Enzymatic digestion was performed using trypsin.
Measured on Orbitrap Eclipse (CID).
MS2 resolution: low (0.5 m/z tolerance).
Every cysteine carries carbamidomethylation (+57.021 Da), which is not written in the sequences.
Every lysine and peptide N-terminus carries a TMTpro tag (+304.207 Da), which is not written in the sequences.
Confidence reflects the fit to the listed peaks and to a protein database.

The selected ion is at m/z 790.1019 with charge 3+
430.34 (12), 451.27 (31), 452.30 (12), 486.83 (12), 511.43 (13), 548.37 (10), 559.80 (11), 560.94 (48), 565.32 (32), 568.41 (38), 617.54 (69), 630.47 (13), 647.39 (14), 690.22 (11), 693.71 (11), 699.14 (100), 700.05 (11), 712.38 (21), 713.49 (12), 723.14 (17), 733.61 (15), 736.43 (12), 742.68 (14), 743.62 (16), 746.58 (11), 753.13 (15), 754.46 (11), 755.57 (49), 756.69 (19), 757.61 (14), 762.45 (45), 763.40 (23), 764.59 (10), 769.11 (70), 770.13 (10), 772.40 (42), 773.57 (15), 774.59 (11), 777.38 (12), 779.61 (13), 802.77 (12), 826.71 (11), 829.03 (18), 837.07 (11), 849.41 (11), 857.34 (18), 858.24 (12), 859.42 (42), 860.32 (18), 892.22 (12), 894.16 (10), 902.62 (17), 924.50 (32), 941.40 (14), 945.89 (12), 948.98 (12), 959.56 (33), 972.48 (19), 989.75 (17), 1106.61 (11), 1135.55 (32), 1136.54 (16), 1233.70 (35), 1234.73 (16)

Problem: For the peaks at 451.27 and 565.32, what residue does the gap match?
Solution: The residue matching the gap of 114.05 is asparagine (N), residue mass 114.04.

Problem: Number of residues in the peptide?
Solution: Peptide length = 15 residues.

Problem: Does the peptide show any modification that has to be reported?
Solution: The answer is yes: oxidation on M12 and oxidation on M13.

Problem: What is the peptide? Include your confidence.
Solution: SAAIYNPVIYIM(ox)M(ox)NK, almost certain

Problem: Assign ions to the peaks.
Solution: 451.27 = y1, 565.32 = y2, 712.38 = y3, 859.42 = y4, 430.34 = y4++, 972.48 = y5, 486.83 = y5++, 1135.55 = y6, 568.41 = y6++, 723.14 = y9++, 647.39 = b4, 924.50 = b6, 511.43 = b7++, 560.94 = b8++, 1233.70 = b9, 617.54 = b9++, 699.14 = b10++, 755.57 = b11++, 829.03 = b12++, 902.62 = b13++, 959.56 = b14++, 746.58 = b11-H2O++, 452.30 = y1 iso1, 713.49 = y3 iso1, 860.32 = y4 iso1, 1136.54 = y6 iso1, 1234.73 = b9 iso1

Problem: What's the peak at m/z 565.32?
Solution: m/z 565.32 is y2: the last 2 residues (NK), charge 1+.

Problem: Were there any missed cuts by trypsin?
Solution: It has none.

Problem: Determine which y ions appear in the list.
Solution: y1, y2, y3, y4, y5, y6 and y9.